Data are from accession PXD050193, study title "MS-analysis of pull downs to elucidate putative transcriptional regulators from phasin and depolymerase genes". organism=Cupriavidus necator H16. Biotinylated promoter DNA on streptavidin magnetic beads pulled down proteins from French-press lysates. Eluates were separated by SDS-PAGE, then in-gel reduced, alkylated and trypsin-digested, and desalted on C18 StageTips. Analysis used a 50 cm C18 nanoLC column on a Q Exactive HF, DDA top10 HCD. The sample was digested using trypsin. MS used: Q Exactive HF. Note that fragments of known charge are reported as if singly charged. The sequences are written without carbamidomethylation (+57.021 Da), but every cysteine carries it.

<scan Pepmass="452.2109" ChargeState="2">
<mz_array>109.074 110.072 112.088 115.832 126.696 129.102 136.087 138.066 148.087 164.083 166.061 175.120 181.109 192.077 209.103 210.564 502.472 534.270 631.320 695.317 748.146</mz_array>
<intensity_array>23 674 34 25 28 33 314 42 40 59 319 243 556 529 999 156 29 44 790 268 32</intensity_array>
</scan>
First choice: AHPM[+15.9949]FER [80%]
Explained peaks: 110.072 imm(H), 112.088 imm(R-NH3), 175.120 y1, 181.109 a2, 209.103 b2, 534.270 y4-CH4SO, 631.320 y5-CH4SO, 695.317 y5